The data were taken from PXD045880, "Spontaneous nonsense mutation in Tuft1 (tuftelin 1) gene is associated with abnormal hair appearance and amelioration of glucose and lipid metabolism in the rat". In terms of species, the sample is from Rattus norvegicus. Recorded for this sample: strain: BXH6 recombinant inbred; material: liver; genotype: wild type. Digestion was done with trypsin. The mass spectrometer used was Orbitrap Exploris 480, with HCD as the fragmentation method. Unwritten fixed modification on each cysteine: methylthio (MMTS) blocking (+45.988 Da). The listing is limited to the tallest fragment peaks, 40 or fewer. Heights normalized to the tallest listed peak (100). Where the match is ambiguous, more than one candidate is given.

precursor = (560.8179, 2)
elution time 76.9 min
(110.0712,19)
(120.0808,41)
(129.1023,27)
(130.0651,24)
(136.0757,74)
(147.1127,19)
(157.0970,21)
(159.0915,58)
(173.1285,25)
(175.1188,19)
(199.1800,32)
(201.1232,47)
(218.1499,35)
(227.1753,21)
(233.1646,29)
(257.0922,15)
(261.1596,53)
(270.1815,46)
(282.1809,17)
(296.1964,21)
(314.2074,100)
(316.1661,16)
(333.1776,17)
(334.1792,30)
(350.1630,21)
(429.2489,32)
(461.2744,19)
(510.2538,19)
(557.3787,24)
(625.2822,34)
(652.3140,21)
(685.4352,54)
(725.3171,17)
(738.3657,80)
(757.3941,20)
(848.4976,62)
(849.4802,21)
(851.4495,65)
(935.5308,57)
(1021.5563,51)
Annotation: 129.10 (a2), 136.08 (immonium Y), 147.11 (y1), 157.10 (b2), 201.12 (y2-NH3), 218.15 (y2), 270.18 (b3), 510.25 (y4), 625.28 (y5), 738.37 (y6), 851.45 (y7), 1021.56 (y9)
Rank 1: VGLLLDYEAK (confidence 99%)
Formula: C52H85N11O16
Matched intensity: 37%
Cleavages seen: 8 of 9
Protein's organism: Rattus norvegicus
Neutral mass: 1119.621 Da